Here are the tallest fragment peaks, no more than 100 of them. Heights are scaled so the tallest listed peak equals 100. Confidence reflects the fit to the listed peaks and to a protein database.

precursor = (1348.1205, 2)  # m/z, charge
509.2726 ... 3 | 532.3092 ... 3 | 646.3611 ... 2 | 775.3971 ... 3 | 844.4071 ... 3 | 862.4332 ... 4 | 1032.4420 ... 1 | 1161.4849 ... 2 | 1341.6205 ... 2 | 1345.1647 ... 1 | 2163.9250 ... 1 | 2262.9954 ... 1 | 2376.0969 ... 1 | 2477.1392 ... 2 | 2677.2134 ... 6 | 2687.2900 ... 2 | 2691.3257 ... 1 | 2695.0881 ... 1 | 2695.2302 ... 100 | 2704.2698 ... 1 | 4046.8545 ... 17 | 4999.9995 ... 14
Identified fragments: {"y4": 509.27, "y8": 1032.44, "y9 +E": 1161.48, "y18": 2163.93, "y19 +V": 2263.00, "y20 +L": 2376.10, "y21 +T": 2477.14, "b5": 532.31, "b6 +N": 646.36, "b7 +E": 775.40, "b8 +S": 862.43, "b8-H2O": 844.41, "prec": 2695.23}
Rank 1: FATLVNESPNNSFIESC(cam)EFTFNK
Match probability: 90%
Modifications: carbamidomethylation on C17 | Chemical formula: C120H175N29O40S | Calculated mass: 2694.2272 Da | Share of listed intensity explained: 73% | Bonds covered: 10 of 22 | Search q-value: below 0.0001 | Measured neutral mass: 2694.226 Da

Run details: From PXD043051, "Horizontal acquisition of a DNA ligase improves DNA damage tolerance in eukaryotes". The biological source of the sample is Adineta vaga. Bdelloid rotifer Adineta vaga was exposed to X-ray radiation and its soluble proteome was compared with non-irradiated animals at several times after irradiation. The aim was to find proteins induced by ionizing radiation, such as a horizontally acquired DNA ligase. For digestion, trypsin was used. Spectra from timsTOF Pro.